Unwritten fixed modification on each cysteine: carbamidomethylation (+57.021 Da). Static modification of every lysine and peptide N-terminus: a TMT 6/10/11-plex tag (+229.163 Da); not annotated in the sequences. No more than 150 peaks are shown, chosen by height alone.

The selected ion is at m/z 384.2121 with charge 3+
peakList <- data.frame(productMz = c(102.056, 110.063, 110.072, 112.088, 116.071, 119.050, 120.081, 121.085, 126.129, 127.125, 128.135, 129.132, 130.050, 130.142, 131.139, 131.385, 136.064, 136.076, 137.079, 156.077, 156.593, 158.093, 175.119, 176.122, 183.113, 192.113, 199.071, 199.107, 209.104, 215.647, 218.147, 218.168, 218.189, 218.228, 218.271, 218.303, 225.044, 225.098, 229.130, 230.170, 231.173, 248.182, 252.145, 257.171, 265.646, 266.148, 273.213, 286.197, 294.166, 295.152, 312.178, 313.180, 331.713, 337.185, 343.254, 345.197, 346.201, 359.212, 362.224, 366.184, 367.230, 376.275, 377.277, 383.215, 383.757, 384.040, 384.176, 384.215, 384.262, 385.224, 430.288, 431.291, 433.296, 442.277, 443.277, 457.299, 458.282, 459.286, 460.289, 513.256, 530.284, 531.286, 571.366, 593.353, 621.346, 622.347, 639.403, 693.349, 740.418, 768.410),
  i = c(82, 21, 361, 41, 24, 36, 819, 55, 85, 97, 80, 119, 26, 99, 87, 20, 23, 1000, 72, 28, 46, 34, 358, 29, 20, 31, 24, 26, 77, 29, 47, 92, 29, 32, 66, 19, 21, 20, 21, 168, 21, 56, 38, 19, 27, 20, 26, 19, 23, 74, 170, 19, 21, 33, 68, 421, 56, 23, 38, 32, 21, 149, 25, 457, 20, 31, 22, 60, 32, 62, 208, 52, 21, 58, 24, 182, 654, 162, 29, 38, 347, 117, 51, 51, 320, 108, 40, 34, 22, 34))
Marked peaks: y1 (175.119), y2 (312.178), y2^2+ (156.593), y3^2+ (192.113), y4 (530.284), y4^2+ (265.646), y5 (693.349), b1 (345.197), b2 (458.282), b3 (621.346), b4 (768.410), y1-NH3 (158.093), y2-H2O (294.166), y2-NH3 (295.152), y4-NH3 (513.256), a2 (430.288), a3 (593.353), a4 (740.418), parent^3+ (384.215), int AH (209.104), imm H (110.072), imm R-NH3 (112.088), imm F (120.081), imm Y (136.076), cleaved tag (230.170), tag reporter (126.129), tag reporter (127.125), tag reporter (128.135), tag reporter (129.132), tag reporter (130.142), tag reporter (131.139), imm F iso1 (121.085), imm Y iso1 (137.079), y1 iso1 (176.122), cleaved tag iso1 (231.173), y2 iso1 (313.180), b1 iso1 (346.201), a2 iso1 (431.291), b2 iso1 (459.286), b2 iso2 (460.289), y4 iso1 (531.286), b3 iso1 (622.347)
ID: DIYFAHR
Est. probability: 99%
Molecular formula: C51[13C]4H80N13[15N]O13
Explained intensity: 75%
Protein match: Sphingomyelin phosphodiesterase 2 (Smpd2, Q9ET64)
Protein positions: 146-152
Order not fixed by the main ion series: none

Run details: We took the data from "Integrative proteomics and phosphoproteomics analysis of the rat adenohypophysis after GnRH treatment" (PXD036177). The sample material stems from Rattus norvegicus. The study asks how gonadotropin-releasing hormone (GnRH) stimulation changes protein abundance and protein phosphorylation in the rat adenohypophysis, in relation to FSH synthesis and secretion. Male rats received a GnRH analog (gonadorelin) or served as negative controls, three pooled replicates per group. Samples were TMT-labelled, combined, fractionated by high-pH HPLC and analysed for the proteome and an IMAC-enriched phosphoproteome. The sample: material: adenohypophysis; multiplexed conditions: negative control and GnRH (gonadorelin) treated. The enzyme used for digestion was trypsin. Setup: Q Exactive HF, HCD.